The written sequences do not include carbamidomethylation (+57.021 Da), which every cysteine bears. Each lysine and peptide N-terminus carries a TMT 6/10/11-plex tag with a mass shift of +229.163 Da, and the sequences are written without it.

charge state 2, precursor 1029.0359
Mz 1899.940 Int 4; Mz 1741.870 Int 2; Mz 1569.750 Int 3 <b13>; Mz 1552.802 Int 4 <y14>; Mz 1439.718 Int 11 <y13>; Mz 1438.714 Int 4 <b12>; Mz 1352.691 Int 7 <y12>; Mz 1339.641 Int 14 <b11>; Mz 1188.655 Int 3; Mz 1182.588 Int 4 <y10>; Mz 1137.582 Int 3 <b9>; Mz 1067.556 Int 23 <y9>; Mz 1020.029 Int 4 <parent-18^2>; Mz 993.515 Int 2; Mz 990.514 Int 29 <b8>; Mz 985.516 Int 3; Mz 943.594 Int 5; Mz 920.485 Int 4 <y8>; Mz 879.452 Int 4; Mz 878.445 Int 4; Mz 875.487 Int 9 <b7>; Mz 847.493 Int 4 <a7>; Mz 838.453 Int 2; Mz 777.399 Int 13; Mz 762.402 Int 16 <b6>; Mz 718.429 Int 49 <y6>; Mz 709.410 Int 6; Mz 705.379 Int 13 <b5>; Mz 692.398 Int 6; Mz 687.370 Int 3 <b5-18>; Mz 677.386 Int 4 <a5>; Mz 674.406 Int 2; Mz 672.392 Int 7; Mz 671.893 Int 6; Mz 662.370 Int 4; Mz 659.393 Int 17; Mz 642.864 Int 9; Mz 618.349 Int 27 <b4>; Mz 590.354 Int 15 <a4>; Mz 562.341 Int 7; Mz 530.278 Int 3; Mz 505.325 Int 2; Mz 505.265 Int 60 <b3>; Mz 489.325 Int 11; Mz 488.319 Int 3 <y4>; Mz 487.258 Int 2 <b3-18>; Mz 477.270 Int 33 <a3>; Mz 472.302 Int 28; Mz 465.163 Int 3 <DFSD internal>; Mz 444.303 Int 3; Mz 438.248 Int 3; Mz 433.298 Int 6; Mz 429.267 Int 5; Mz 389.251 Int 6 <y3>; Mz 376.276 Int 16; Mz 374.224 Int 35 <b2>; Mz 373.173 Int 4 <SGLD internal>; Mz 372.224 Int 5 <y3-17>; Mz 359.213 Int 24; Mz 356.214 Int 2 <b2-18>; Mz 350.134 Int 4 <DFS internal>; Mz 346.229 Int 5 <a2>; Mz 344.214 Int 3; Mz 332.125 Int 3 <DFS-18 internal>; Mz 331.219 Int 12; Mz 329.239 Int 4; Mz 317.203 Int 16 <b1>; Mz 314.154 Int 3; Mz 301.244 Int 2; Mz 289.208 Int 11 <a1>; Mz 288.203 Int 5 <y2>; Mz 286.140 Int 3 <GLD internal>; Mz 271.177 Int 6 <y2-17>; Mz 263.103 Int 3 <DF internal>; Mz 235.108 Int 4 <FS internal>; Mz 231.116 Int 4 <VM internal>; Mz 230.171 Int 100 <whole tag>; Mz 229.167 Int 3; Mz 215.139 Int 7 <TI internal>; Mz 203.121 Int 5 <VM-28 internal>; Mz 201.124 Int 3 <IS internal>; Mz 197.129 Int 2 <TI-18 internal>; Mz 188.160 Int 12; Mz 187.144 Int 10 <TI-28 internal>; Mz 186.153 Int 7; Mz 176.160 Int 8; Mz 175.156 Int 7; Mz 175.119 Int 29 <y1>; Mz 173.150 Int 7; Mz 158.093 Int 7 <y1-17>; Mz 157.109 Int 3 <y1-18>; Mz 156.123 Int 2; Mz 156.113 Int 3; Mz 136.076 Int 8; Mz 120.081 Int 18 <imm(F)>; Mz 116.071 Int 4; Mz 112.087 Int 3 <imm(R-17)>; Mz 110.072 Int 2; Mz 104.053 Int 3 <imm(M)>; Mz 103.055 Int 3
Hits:
  SGMISGLDFSDVMVTIR	secure, 99%
Modified residues: only the fixed ones
Calculated mass: 2056.0536 Da
Share of listed intensity explained: 69%
Backbone bonds with an ion: 15 of 16
Organism: Mus musculus
Observed mass: 2056.057 Da
Residues whose order the peaks leave open: S10-D11

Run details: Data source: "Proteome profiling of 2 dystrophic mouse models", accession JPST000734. Taxon: Mus musculus. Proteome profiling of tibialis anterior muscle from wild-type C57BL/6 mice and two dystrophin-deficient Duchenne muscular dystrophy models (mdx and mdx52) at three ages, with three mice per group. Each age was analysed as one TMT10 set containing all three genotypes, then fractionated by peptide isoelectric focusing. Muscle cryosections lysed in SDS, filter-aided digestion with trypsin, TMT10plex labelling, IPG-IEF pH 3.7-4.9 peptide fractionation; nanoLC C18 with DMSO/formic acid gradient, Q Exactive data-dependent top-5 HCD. Experimental condition: strain: C57BL/6 background; material: tibialis anterior muscle; health: mixed: healthy and Duchenne muscular dystrophy models; multiplexed genotypes: wild type, mdx, mdx52 (3 mice each); fraction: IEF fraction 25. Proteins were digested with trypsin. Spectra from Q Exactive, fragmentation method HCD.